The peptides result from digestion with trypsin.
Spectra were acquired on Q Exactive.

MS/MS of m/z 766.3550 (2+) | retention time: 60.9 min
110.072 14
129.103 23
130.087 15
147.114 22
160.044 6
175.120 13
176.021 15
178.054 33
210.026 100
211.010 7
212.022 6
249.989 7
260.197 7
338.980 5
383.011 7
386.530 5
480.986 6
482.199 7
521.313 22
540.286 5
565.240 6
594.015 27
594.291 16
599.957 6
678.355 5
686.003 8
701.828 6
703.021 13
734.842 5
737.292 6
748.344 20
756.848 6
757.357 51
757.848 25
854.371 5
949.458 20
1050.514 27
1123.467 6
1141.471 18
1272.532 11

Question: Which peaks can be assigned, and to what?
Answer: 147.114 y1 +K; 260.197 y2 +L; 678.355 y6; 949.458 y9 +GDV; 1050.514 y10 +T; 594.291 y11++ +H; 701.828 y14++ +SGA; 482.199 b5; 854.371 b9; 1141.471 b12 +SAE; 1272.532 b13 +M; 129.103 y1-H2O; 130.087 y1-NH3; 565.240 b6-H2O; 737.292 b8-H2O; 1123.467 b12-H2O; 757.357 prec-H2O++; 757.848 prec-NH3++; 110.072 H immonium

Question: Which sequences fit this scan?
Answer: ESGAHTGDVSAEMLK (0.99)